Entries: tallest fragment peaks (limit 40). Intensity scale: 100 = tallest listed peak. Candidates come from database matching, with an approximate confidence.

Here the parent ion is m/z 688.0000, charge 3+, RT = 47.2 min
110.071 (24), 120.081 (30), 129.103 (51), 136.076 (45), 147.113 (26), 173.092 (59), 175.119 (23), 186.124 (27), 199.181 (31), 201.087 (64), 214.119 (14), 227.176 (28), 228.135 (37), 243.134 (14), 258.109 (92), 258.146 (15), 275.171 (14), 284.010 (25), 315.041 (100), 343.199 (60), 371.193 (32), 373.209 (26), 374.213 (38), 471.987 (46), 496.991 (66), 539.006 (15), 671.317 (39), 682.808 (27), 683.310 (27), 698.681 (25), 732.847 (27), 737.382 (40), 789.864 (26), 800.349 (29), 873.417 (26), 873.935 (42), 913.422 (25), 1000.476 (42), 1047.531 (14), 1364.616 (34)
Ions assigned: 147.113 (y1 +K); 275.171 (y2 +Q); 671.317 (y6); 800.349 (y7 +E); 913.422 (y8 +L); 1000.476 (y9 +S); 1364.616 (y12 +SNY); 682.808 (y12^2); 789.864 (y14^2 +N(deam)V); 201.087 (b2 +AE); 258.109 (b3 +G); 371.193 (b4 +L); 129.103 (y1-H2O); 258.146 (y2-NH3); 173.092 (a2); 343.199 (a4); 199.181 (internal LI-CO); 227.176 (internal LI); 243.134 (internal LE); 110.071 (immonium H); 136.076 (immonium Y); 683.310 (y12^2 13C)
Proposed peptide: AEGLIN(deam)VSNYSLESGHDQK
Est. probability: 0.90
Modifications: deamidation on N6 | Molecular formula: C87H136N24O34 | Intensity explained: 56% | From protein: Connector enhancer of kinase suppressor of ras 1 (CNKSR1, Q969H4) | Residues: 447-465 | Species: Homo sapiens

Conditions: The sample was taken from Homo sapiens. Proteolysis was carried out with trypsin. Spectra were acquired by HCD fragmentation.